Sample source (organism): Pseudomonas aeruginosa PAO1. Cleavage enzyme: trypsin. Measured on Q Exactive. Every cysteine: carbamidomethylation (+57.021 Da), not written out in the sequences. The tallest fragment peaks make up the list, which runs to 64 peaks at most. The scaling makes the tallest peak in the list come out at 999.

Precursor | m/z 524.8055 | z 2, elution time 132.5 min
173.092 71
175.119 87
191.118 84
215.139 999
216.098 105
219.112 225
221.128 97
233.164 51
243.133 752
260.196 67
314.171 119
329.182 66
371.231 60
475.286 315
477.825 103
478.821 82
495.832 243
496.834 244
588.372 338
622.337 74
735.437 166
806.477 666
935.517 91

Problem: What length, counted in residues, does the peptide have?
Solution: Length: 9 residues.

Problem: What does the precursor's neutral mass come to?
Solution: 1047.596 Da, calculated as (m/z − 1.00728) × 2.

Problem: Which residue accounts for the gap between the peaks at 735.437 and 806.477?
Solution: The step is 71.040; alanine (A) has residue mass 71.037 and matches it.

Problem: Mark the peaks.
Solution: 260.196 = y2; 475.286 = y4; 588.372 = y5; 735.437 = y6; 806.477 = y7; 935.517 = y8; 243.133 = b2; 314.171 = b3; 371.231 = y3-NH3; 215.139 = a2; 191.118 = int AF-CO; 216.098 = int SQ; 219.112 = int AF; 329.182 = int LSQ

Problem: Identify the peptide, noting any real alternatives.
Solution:
* LEAFLSQLK	99%